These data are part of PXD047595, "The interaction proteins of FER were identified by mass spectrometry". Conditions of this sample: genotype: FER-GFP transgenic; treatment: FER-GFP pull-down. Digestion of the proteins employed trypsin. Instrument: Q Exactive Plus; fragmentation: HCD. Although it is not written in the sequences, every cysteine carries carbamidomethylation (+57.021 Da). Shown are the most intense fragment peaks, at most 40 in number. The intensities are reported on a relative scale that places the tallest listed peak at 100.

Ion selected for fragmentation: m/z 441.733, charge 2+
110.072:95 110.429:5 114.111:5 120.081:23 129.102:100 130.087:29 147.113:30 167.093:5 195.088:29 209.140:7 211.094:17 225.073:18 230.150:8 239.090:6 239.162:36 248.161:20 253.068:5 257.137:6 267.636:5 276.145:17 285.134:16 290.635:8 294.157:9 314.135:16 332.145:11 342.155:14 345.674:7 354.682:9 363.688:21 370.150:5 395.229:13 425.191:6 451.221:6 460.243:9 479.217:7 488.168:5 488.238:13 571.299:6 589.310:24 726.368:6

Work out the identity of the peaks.
147.113	y1
248.161	y2
395.229	y3
589.310	y5
726.368	y6
363.688	y6 2+
294.157	b3
488.238	b5
130.087	y1-NH3
230.150	y2-H2O
571.299	y5-H2O
354.682	y6-H2O 2+
276.145	b3-H2O
129.102	a2
460.243	a5
167.093	int. HG-CO
195.088	int. HG
285.134	int. HF
332.145	int. HGH
342.155	int. GHF
479.217	int. HGHF
110.072	immonium H
120.081	immonium F

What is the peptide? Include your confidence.
GVHGHFTK
Estimated probability: 99%